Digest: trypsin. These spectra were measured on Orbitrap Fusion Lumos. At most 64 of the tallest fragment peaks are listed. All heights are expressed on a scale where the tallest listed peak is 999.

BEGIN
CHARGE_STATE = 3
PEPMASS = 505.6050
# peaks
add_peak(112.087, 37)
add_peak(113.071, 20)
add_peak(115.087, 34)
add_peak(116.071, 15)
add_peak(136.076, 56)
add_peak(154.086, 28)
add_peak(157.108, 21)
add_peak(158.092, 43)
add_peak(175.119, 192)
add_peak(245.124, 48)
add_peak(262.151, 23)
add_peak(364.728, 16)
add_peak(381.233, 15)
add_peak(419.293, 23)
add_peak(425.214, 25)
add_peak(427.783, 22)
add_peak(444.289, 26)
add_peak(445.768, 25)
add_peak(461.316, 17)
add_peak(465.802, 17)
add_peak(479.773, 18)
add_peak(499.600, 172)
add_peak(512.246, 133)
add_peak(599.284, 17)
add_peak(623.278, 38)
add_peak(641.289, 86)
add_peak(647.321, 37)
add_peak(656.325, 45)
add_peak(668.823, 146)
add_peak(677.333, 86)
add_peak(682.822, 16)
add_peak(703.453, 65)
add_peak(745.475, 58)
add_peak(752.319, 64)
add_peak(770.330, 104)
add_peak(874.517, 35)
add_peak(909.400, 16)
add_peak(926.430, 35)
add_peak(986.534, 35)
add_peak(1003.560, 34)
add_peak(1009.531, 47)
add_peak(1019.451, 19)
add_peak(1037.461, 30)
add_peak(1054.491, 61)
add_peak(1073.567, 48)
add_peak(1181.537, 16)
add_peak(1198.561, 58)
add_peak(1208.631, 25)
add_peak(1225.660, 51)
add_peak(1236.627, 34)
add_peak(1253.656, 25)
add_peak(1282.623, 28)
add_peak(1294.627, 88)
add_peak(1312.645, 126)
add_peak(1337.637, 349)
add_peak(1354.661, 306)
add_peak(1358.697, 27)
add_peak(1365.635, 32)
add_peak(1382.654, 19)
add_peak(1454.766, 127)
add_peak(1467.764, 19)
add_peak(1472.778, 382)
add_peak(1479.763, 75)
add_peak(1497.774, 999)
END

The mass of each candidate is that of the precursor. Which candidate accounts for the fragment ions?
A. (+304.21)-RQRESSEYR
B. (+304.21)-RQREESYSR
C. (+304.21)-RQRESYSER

B

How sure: very strong
Identified fragments: 112.087 R-NH3 immonium, 136.076 Y immonium, 157.108 y1-H2O, 158.092 y1-NH3, 175.119 y1, 245.124 y2-NH3, 262.151 y2, 364.728 b3-NH3^2, 425.214 y3, 461.316 b1, 499.600 p-H2O^3, 512.246 y4, 623.278 y5-H2O, 641.289 y5, 745.475 b3, 752.319 y6-H2O, 770.330 y6, 874.517 b4, 909.400 y7-NH3, 926.430 y7, 986.534 b5-NH3, 1003.560 b5, 1037.461 y8-NH3, 1054.491 y8, 1073.567 b6-NH3, 1225.660 a7, 1236.627 b7-NH3, 1253.656 b7